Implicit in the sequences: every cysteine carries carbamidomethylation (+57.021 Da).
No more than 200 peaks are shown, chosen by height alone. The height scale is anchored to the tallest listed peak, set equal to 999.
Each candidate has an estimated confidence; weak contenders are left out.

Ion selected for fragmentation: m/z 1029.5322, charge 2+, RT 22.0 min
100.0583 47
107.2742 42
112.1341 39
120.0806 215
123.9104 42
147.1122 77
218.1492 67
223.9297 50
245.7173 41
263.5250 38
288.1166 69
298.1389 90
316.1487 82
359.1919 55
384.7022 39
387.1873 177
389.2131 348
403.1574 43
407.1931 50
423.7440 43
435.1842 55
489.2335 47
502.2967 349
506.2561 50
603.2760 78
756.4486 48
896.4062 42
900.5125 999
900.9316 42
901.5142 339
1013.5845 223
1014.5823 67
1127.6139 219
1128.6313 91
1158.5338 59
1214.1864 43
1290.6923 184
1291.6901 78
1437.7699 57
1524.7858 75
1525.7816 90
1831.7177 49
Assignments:
m/z 147.1122: y1
m/z 218.1492: y2
m/z 389.2131: y4
m/z 502.2967: y5
m/z 900.5125: y9
m/z 1290.6923: y12
m/z 1437.7699: y13
m/z 316.1487: b3
m/z 387.1873: b4
m/z 1158.5338: b10
m/z 298.1389: b3-H2O
m/z 603.2760: b6-H2O
m/z 359.1919: a4
m/z 288.1166: int TDA
m/z 435.1842: int TDAF
m/z 120.0806: immonium F
m/z 901.5142: y9+i
m/z 1291.6901: y12+i
Sequences that fit:
* VTDAFSFYNLPSTIIGNAK	very strong
Modifications: none; Calculated monoisotopic mass: 2057.0470 Da; Intensity explained: 68%; Bond coverage: 9 of 18; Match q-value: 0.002; Taxon: Dictyostelium discoideum; Precursor neutral mass: 2057.050 Da

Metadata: Species listed for the study: Dictyostelium discoideum and Salmonella enterica subsp. enterica serovar Typhimurium str. 14028S. Recorded for this sample: fraction: gel slice 7. Digestion enzyme: trypsin. Instrument and fragmentation method: Q Exactive, HCD.